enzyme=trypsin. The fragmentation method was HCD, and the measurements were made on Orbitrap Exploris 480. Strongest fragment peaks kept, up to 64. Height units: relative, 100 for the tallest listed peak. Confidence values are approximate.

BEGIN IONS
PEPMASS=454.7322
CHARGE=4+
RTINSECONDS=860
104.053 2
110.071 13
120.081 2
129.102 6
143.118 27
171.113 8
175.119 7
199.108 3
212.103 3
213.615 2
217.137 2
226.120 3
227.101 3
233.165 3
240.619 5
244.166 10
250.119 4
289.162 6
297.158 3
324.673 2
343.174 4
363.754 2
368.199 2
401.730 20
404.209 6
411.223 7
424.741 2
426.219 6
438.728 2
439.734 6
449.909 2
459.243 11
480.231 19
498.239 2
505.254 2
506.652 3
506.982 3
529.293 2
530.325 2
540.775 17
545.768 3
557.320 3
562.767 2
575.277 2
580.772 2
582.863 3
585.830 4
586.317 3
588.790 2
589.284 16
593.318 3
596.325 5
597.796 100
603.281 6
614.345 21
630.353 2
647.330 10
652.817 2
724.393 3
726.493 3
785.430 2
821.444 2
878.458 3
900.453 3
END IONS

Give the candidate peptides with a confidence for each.
RADHIVDMGPGAGIHGGR (99%)

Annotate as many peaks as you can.
104.053 → imm M
110.071 → imm H
175.119 → y1
212.103 → int GPG
213.615 → y4++
226.120 → int PGA
240.619 → b4++
289.162 → y3
297.158 → b5++
343.174 → b3
404.209 → b7++
411.223 → y9++
426.219 → y4
439.734 → y10++
480.231 → b4
498.239 → b9++
505.254 → y11++
562.767 → y12++
575.277 → b11++
593.318 → b5
596.325 → y6
724.393 → y8
821.444 → y9
878.458 → y10

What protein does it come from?
UvrABC system protein A (Amuc_2176, B2UPV5), residues 1433 to 1450.